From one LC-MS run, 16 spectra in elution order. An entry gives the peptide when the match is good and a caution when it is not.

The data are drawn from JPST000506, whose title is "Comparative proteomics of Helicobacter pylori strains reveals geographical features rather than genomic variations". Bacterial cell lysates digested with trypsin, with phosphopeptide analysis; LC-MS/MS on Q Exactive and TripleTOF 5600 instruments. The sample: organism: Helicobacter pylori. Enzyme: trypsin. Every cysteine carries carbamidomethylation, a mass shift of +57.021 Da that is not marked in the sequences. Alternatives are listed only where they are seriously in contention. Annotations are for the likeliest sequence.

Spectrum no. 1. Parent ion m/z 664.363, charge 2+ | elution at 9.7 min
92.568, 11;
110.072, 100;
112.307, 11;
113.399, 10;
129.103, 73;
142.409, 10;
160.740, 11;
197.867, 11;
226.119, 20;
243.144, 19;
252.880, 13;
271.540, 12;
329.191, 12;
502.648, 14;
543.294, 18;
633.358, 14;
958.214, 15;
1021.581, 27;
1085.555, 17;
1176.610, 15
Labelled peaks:
329.191 y3
543.294 y10++
243.144 b2
1021.581 y10-CH4SO
226.119 b2-NH3
First choice: KNPQVM[Oxidation]IATPGR (low)
Observed mass: 1326.711 Da

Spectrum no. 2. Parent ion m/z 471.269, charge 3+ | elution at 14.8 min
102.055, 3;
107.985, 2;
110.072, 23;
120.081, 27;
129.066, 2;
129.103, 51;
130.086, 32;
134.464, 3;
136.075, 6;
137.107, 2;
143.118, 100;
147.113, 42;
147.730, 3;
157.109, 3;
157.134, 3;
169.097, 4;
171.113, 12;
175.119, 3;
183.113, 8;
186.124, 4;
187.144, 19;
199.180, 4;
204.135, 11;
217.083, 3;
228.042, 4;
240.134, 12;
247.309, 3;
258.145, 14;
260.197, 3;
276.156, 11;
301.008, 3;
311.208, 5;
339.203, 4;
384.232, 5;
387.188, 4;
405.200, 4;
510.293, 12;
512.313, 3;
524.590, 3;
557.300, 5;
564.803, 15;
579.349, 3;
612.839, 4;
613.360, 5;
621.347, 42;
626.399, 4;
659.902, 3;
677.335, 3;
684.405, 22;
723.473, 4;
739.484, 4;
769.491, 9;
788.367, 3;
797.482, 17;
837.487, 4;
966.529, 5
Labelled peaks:
147.113 y1
276.156 y2
405.200 y3
564.803 y9++
621.347 y10++
171.113 b2
129.103 y1-H2O
130.086 y1-NH3
258.145 y2-H2O
387.188 y3-H2O
612.839 y10-NH3++
143.118 a2
102.055 E immonium
First choice: GLLNRPLKDEEK (fairly high)
Modifications: none
Molecular formula: C61H106N18O20
Bonds covered: 5 of 11
Observed mass: 1410.785 Da
Stretches of unproven order: G1-L2, N4-D9

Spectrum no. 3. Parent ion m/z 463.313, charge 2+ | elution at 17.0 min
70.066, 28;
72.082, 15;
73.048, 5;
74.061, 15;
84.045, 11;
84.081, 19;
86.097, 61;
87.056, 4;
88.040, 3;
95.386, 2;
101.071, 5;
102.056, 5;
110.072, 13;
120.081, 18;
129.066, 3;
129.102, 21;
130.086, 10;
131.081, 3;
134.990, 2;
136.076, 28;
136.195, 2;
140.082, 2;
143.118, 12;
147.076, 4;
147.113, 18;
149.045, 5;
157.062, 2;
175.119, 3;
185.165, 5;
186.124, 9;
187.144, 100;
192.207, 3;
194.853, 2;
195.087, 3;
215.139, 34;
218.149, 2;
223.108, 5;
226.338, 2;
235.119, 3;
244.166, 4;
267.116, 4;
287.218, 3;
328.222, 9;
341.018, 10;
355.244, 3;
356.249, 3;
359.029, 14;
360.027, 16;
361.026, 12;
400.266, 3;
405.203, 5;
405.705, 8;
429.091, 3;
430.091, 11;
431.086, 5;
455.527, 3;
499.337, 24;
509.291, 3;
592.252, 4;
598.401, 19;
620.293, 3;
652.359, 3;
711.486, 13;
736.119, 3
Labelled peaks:
147.113 y1
244.166 y2
400.266 y3
499.337 y4
598.401 y5
711.486 y6
356.249 y6++
215.139 b2
328.222 b3
129.102 y1-H2O
130.086 y1-NH3
74.061 a1
187.144 a2
355.244 VVR internal
70.066 P immonium
72.082 V immonium
84.081 K-NH3 immonium
86.097 L/I immonium
First choice: TLLVVRPK (high)
Modifications: none
Molecular formula: C43H80N12O10
Bonds covered: 6 of 7
Observed mass: 924.611 Da
Stretches of unproven order: T1-L2

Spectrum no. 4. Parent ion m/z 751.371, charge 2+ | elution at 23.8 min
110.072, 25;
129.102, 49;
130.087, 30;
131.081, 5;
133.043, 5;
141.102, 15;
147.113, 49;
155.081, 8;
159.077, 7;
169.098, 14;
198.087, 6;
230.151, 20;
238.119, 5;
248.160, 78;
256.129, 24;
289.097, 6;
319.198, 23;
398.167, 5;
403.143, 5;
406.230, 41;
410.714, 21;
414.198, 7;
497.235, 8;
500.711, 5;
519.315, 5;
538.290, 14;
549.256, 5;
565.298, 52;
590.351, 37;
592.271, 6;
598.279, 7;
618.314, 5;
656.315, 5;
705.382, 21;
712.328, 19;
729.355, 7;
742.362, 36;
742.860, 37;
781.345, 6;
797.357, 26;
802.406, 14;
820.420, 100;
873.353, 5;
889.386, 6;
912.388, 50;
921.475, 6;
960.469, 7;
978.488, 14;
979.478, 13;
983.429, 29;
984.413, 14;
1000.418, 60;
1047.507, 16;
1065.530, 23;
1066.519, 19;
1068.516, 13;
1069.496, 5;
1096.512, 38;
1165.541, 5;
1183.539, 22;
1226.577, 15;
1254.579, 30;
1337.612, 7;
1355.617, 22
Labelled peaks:
147.113 y1
590.351 y5
705.382 y6
797.357 b7
912.388 b8
1355.617 b12
129.102 y1-H2O
130.087 y1-NH3
1337.612 b12-H2O
742.362 precursor-H2O++
742.860 precursor-NH3++
110.072 H immonium
First choice: QEALM[Oxidation]HADEVSKK (medium)
Observed mass: 1500.727 Da

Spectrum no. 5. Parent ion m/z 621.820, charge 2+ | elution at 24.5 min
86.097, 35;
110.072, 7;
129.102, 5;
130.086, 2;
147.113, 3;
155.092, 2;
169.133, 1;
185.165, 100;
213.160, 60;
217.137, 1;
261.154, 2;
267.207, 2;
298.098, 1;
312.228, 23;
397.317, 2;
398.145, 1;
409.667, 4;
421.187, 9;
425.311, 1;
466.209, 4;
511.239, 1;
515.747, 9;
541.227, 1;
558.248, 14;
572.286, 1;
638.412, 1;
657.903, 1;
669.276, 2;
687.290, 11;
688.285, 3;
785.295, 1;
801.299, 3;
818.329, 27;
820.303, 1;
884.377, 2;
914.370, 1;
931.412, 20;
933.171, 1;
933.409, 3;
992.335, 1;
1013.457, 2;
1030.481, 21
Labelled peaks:
147.113 y1
261.154 y2
421.187 y3
558.248 y4
687.290 y5
818.329 y6
409.667 y6++
931.412 y7
466.209 y7++
1030.481 y8
515.747 y8++
572.286 y9++
213.160 b2
312.228 b3
425.311 b4
129.102 y1-H2O
130.086 y1-NH3
669.276 y5-H2O
801.299 y6-NH3
1013.457 y8-NH3
185.165 a2
397.317 a4
298.098 HC internal
86.097 L/I immonium
110.072 H immonium
First choice: VIVIMEHCNK (high)
Modifications: only the fixed ones
Molecular formula: C53H91N15O15S2
Bonds covered: 9 of 9
Protein: Succinyl-CoA:3-ketoacid coenzyme A transferase subunit B (scoB, P56007)
Protein positions: 135-144
Observed mass: 1241.625 Da
Stretches of unproven order: none

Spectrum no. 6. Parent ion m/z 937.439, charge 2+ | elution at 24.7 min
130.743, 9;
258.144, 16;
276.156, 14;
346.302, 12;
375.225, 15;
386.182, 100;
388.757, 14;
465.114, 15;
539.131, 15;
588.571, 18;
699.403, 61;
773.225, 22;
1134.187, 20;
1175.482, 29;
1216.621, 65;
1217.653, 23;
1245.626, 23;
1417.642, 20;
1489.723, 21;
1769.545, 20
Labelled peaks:
276.156 y2
375.225 y3
699.403 y6
1245.626 y10
386.182 b3
1175.482 b10
258.144 y2-H2O
First choice: TFHAGDKCEEPNLVEK (fairly high)
Modifications: only the fixed ones
Molecular formula: C80H124N22O28S
Bonds covered: 5 of 15
Protein: Elongation factor P (efp, P56004)
Protein positions: 54-69
Observed mass: 1872.863 Da
Stretches of unproven order: T1-H3, A4-D6, K7-E10, P11-L13, E15-K16

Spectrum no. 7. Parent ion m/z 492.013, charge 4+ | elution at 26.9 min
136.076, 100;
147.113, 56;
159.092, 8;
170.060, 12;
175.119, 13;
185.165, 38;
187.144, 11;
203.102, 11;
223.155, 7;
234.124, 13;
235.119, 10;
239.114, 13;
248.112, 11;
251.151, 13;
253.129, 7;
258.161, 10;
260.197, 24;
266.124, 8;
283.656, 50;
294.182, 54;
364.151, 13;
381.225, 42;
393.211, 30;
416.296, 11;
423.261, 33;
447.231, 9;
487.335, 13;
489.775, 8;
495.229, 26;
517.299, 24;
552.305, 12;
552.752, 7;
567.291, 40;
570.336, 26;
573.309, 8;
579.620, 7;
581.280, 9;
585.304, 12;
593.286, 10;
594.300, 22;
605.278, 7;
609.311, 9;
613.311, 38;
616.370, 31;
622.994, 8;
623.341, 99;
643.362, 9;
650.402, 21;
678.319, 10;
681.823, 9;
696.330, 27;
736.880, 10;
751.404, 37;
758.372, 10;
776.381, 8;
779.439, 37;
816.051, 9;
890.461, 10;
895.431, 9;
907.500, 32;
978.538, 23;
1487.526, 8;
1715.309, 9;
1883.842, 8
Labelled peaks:
175.119 y1
416.296 y3
487.335 y4
650.402 y5
779.439 y6
907.500 y7
978.538 y8
489.775 y8++
643.362 y11++
381.225 y6-H2O++
890.461 y7-NH3
185.165 a2
364.151 EYA internal
136.076 Y immonium
First choice: VLSNHEGLHAQEYAIKR (high)
Modifications: none
Molecular formula: C86H137N27O26
Bonds covered: 8 of 16
Observed mass: 1964.023 Da
Stretches of unproven order: V1-E6, G7-H9, I15-K16

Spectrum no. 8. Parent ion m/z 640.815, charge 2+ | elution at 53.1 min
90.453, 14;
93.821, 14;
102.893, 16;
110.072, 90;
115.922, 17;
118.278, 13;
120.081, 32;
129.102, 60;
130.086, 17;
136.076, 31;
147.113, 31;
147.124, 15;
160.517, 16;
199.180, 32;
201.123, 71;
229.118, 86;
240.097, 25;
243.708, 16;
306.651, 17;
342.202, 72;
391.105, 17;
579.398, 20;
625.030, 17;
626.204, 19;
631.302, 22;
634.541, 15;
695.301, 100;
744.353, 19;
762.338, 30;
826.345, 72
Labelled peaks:
147.113 y1
695.301 y7
826.345 y8
229.118 b2
342.202 b3
129.102 y1-H2O
130.086 y1-NH3
631.302 y7-CH4SO
201.123 a2
First choice: EVIIMGGASM[Oxidation]EK (fairly high)
Modifications: oxidation on M10
Molecular formula: C53H93N13O19S2
Bonds covered: 5 of 11
Protein: Coenzyme A biosynthesis bifunctional protein CoaBC (coaBC, A0A438PW32)
Protein positions: 206-217
Observed mass: 1279.615 Da
Stretches of unproven order: E1-V2, G6-E11

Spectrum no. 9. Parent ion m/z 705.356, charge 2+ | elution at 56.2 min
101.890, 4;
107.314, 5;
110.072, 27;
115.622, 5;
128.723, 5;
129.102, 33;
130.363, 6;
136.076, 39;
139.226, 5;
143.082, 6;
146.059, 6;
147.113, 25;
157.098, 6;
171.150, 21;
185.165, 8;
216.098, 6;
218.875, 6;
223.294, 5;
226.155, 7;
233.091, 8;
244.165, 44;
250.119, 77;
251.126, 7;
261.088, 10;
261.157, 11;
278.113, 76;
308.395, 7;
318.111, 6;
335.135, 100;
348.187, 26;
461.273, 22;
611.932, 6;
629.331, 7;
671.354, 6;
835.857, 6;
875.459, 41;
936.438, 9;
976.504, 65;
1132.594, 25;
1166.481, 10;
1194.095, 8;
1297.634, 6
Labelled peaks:
147.113 y1
261.157 y2
348.187 y3
461.273 y4
875.459 y9
976.504 y10
1132.594 y12
278.113 b2
335.135 b3
129.102 y1-H2O
261.088 b2-NH3
318.111 b3-NH3
250.119 a2
157.098 GV internal
136.076 Y immonium
First choice: NYGVTGSGNVLSNK (high)
Modifications: none
Molecular formula: C59H96N18O22
Bonds covered: 8 of 13
Observed mass: 1408.697 Da
Stretches of unproven order: N1-Y2, G6-V10

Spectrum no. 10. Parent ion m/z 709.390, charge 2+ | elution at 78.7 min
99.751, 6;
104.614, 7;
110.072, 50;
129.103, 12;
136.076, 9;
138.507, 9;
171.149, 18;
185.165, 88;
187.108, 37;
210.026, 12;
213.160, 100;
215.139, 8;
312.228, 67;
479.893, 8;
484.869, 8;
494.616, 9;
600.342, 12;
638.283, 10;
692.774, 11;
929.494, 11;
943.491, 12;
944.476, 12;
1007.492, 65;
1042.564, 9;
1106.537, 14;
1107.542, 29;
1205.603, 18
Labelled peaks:
638.283 y6
1007.492 y11
1106.537 y12
1205.603 y13
213.160 b2
312.228 b3
129.103 y1-H2O
943.491 y11-CH4SO
185.165 a2
First choice: IVVVGGGVVGM[Oxidation]ESAK (fairly high)
Modifications: oxidation on M11
Molecular formula: C61H108N16O20S
Bonds covered: 4 of 14
Observed mass: 1416.765 Da
Stretches of unproven order: I1-V2, G5-V9, G10-K15

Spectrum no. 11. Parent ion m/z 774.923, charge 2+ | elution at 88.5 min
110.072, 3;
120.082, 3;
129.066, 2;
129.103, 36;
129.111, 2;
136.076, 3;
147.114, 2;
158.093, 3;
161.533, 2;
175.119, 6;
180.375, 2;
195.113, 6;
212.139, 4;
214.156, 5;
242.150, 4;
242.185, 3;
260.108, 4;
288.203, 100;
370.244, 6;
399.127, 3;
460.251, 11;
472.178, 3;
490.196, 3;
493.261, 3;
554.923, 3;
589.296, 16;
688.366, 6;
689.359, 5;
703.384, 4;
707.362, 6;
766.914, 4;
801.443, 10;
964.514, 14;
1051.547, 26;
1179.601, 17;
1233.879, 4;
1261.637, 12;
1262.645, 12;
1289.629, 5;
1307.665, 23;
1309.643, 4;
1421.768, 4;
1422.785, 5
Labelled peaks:
175.119 y1
288.203 y2
460.251 y4
589.296 y5
688.366 y6
801.443 y7
964.514 y8
1051.547 y9
1179.601 y10
1307.665 y11
242.185 b2
370.244 b3
1261.637 b11
158.093 y1-NH3
1289.629 y11-H2O
214.156 IQ-CO internal
242.150 IQ internal
136.076 Y immonium
1262.645 b11 13C
First choice: KIQQSYLVEGDLR (high)
Modifications: none
Molecular formula: C68H113N19O22
Bonds covered: 10 of 12
Protein: Small ribosomal subunit protein uS13 (rpsM, P56020)
Protein positions: 59-71
Observed mass: 1547.831 Da
Stretches of unproven order: K1-I2, G10-D11

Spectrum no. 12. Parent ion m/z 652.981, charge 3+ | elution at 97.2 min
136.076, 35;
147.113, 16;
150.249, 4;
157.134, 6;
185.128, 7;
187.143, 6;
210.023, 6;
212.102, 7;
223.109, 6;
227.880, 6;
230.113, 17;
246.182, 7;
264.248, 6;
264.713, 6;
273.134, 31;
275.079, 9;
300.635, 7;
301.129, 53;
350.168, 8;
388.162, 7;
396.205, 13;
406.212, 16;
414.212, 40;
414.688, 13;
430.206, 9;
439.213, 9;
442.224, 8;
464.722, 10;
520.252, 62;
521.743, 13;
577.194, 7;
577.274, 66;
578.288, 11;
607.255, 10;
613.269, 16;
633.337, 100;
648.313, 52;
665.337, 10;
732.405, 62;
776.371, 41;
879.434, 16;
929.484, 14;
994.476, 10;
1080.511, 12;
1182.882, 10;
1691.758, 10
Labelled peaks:
147.113 y1
246.182 y2
406.212 y3
520.252 y4
633.337 y5
732.405 y6
879.434 y7
1080.511 y9
301.129 b2
414.212 b3
577.274 b4
648.313 b5
776.371 b6
439.213 b7++
613.269 b10++
929.484 y8-CH4SO
396.205 b3-H2O
430.206 b7-H2O++
273.134 a2
212.102 QT-H2O internal
230.113 QT internal
275.079 NC internal
388.162 INC internal
136.076 Y immonium
First choice: HYLYAQTSNM[Oxidation]VINCVK (high)
Modifications: oxidation on M10
Molecular formula: C85H133N23O26S2
Bonds covered: 13 of 15
Protein: Urease accessory protein UreF (ureF, Q09065)
Protein positions: 180-195
Observed mass: 1955.921 Da
Stretches of unproven order: H1-Y2, S8-N9

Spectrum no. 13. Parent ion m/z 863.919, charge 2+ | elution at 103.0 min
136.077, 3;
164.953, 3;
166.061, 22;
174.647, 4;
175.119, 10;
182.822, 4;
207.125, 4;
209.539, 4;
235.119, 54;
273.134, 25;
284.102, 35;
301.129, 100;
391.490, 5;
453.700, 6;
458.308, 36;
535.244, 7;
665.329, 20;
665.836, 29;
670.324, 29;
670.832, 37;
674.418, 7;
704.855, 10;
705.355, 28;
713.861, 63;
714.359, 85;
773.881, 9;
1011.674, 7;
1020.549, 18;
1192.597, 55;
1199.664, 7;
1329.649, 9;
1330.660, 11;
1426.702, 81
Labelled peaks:
175.119 y1
458.308 y4
1020.549 y9
1192.597 y11
1329.649 y12
665.329 y12++
1426.702 y13
713.861 y13++
301.129 b2
535.244 b4
704.855 y13-H2O++
705.355 y13-NH3++
773.881 y14-NH3++
273.134 a2
207.125 HP-CO internal
235.119 HP internal
136.077 Y immonium
665.836 y12++ 13C
714.359 y13++ 13C
1330.660 y12 13C
First choice: YHPHGDNAVYDALVR (fairly high)
Modifications: none
Molecular formula: C77H111N23O23
Bonds covered: 6 of 14
Protein: DNA gyrase subunit A (gyrA, P48370)
Protein positions: 81-95
Observed mass: 1725.823 Da
Stretches of unproven order: Y1-H2, G5-D6, N7-D11, A12-V14

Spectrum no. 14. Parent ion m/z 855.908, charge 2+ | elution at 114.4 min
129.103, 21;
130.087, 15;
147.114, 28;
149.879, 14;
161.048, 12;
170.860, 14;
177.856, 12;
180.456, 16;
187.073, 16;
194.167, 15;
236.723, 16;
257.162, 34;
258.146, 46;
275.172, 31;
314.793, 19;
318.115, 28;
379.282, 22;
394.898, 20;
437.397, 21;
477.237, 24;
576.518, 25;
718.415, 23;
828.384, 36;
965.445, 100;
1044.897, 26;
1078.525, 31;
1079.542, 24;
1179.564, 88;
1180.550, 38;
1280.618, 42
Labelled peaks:
147.114 y1
275.172 y2
477.237 y4
828.384 y7
965.445 y8
1078.525 y9
1179.564 y10
1280.618 y11
187.073 b2
318.115 b3
129.103 y1-H2O
130.087 y1-NH3
257.162 y2-H2O
258.146 y2-NH3
First choice: EGMLTTIHSYTSDQK (high)
Modifications: none
Molecular formula: C72H115N19O27S
Bonds covered: 10 of 14
Protein: Glyceraldehyde-3-phosphate dehydrogenase (gapA, P55971)
Protein positions: 171-185
Observed mass: 1709.801 Da
Stretches of unproven order: E1-G2, S9-T11, S12-D13

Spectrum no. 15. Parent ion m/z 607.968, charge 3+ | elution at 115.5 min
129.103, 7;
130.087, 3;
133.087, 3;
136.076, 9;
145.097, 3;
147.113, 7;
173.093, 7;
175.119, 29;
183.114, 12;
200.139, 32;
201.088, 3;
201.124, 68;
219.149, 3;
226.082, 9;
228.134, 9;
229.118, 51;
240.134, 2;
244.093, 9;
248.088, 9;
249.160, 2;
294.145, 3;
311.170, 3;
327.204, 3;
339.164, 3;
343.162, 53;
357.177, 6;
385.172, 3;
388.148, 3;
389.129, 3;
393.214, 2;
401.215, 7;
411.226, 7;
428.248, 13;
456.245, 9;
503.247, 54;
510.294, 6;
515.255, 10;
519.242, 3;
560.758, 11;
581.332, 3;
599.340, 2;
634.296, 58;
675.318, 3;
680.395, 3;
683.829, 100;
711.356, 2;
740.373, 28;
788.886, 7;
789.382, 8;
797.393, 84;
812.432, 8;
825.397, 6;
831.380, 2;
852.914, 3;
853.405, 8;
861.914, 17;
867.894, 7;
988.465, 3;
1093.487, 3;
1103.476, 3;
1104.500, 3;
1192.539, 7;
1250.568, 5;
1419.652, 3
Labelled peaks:
175.119 y1
401.215 y3
515.255 y4
503.247 y8++
560.758 y9++
634.296 y10++
683.829 y11++
740.373 y12++
797.393 y13++
861.914 y14++
229.118 b2
343.162 b3
456.245 b4
825.397 y7-NH3
988.465 y8-NH3
675.318 y11-NH3++
788.886 y13-NH3++
852.914 y14-H2O++
853.405 y14-NH3++
201.124 a2
428.248 a4
200.139 NI-CO internal
226.082 EN-H2O internal
228.134 NI internal
244.093 EN internal
327.204 NIV internal
339.164 ENI-H2O internal
357.177 ENI internal
136.076 Y immonium
789.382 y13-NH3++ 13C
First choice: VENIVFDYNGRNPER (high)
Modifications: none
Molecular formula: C79H120N24O26
Bonds covered: 10 of 14
Observed mass: 1820.882 Da
Stretches of unproven order: Y8-R11, P13-E14

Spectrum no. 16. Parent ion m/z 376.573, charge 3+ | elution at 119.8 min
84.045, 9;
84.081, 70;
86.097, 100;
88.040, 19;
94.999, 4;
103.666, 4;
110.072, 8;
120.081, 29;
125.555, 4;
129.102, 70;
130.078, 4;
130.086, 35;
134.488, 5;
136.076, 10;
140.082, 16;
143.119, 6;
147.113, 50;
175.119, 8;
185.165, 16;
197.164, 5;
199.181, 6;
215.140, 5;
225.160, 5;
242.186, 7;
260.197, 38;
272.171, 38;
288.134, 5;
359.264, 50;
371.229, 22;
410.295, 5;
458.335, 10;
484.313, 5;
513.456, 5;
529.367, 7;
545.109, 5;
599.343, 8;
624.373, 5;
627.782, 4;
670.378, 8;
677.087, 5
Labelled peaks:
147.113 y1
260.197 y2
359.264 y3
458.335 y4
529.367 y5
242.186 b2
371.229 b3
484.313 b4
599.343 b5
670.378 b6
129.102 y1-H2O
130.086 y1-NH3
225.160 b2-NH3
84.045 E-H2O immonium
84.081 K-NH3 immonium
86.097 L/I immonium
88.040 D immonium
First choice: KIEIDAVVLK (high)
Modifications: none
Molecular formula: C52H94N12O15
Bonds covered: 8 of 9
Observed mass: 1126.697 Da
Stretches of unproven order: K1-I2